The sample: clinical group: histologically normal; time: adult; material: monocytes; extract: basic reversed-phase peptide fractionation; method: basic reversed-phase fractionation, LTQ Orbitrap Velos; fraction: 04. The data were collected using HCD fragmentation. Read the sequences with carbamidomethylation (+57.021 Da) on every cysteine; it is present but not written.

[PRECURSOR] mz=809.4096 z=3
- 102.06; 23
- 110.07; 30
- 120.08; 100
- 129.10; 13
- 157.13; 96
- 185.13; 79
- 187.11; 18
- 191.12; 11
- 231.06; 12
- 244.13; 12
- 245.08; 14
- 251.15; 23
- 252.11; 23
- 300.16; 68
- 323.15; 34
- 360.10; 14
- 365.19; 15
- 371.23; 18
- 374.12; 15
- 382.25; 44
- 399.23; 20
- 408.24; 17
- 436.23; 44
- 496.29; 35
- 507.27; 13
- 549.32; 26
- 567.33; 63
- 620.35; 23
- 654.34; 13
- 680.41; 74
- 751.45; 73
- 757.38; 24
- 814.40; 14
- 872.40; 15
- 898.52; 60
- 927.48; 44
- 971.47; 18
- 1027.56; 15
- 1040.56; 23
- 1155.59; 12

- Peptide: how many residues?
  Residues: 22.

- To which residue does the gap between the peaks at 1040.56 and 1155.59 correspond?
  The spacing comes out at 115.03. That corresponds to aspartate (D), residue mass 115.03.

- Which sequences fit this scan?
  1) LADVDKDGLLDDEEFALANHLI [confident, 99%]

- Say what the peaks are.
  {"E immonium": 102.06, "H immonium": 110.07, "F immonium": 120.08, "a2": 157.13, "b2": 185.13, "int(DD)": 231.06, "int(DK)": 244.13, "int(DE)": 245.08, "int(HL)": 251.15, "int(NH)": 252.11, "b3": 300.16, "int(ANH)": 323.15, "int(DDE)": 360.10, "int(NHL)": 365.19, "a4": 371.23, "int(DEE)": 374.12, "y3": 382.25, "b4": 399.23, "int(LANH)": 436.23, "y4": 496.29, "y5": 567.33, "y6": 680.41, "y7": 751.45, "b7": 757.38, "b8": 814.40, "y8": 898.52, "b9": 927.48, "y9": 1027.56, "b10": 1040.56, "b11": 1155.59}

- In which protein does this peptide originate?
  EH domain-containing protein 1 (EHD1, Q9H4M9), residues 487 to 508.

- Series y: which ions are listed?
  y3, y4, y5, y6, y7, y8 and y9.

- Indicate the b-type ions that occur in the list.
  b2, b3, b4, b7, b8, b9, b10 and b11.